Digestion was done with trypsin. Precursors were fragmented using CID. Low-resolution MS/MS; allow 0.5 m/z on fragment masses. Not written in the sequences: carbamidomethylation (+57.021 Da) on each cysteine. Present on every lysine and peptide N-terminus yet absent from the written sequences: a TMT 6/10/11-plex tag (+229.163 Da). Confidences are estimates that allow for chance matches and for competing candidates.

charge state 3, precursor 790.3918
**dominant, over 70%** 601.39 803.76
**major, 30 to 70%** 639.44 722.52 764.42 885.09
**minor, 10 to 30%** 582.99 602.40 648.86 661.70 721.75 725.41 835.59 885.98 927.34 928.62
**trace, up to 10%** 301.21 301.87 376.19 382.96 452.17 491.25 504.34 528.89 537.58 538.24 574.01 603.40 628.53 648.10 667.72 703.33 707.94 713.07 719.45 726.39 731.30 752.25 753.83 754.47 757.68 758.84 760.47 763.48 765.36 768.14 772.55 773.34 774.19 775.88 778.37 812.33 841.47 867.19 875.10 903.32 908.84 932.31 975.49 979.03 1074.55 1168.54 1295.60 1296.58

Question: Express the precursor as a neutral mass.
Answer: With 1.00728 as the proton mass, (m/z − 1.00728) × 3 = 2368.154 Da.

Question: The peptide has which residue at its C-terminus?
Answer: K, that is, lysine.

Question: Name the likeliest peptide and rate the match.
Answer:
1) SQEDTICTMFYYPQK - 99%

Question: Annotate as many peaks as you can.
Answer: 601.39 (y(3)) | 803.76 (b(11)^2) | 885.09 (b(12)^2) | 639.44 (b(9)-18^2) | 764.42 (y(4)) | 602.40 (y(3)+i) | 721.75 (b(10)^2) | 927.34 (y(5)) | 582.99 (b(8)^2) | 903.32 (b(6)) | 765.36 (y(4)+i) | 648.10 (b(9)^2) | 574.01 (b(3) or b(8)-18^2) | 537.58 (y(6)^2) | 382.96 (y(4)^2) | 1074.55 (y(6)) | 376.19 (y(1)) | 301.21 (y(3)^2) | 504.34 (y(2)) | 1295.60 (b(9))